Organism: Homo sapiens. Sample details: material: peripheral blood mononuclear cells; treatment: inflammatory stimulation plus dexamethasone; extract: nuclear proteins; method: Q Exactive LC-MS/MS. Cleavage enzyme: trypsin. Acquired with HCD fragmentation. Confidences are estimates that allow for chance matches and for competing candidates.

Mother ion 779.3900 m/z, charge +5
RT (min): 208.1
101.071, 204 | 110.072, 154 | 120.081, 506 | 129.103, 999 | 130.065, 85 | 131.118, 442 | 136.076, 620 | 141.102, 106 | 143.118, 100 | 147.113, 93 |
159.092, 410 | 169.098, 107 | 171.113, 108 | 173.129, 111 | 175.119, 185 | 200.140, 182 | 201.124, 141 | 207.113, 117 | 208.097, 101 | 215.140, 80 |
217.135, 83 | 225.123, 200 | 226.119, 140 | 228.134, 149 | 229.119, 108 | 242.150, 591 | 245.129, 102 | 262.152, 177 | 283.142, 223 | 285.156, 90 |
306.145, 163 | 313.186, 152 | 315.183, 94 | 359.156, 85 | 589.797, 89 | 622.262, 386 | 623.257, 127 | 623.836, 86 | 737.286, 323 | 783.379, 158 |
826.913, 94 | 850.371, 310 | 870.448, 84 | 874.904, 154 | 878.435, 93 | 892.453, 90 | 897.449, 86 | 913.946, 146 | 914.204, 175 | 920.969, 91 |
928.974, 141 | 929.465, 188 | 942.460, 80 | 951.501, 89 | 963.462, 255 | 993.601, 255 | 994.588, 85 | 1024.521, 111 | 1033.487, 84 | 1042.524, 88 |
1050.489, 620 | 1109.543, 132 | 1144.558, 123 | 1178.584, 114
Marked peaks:
175.119 y1 +R
262.152 y2 +S
622.262 y5 +AC[Carbamidomethyl]E
737.286 y6 +D
850.371 y7 +L
963.462 y8 +L
1050.489 y9 +S
1178.584 y10 +K
589.797 y10^2
242.150 b2 +LQ
313.186 b3 +A
1144.558 y19-17^2
225.123 b2-17
306.145 internal-AAY
101.071 immonium Q
136.076 immonium Y
159.092 immonium W
Peptide call: LQAAYAGDKADDIQKRENEVLEAWKSLLDAC[Carbamidomethyl]ESR
Chance of being right: 0.90
PTMs: carbamidomethylation on C31; Calculated monoisotopic mass: 3891.9061 Da; Matched intensity: 41%; Source protein: Spectrin beta chain, non-erythrocytic 1 (SPTBN1, Q01082); Protein's organism: Homo sapiens; Order not shown by the fragments: L1-Q2, A4-W24, A30-E32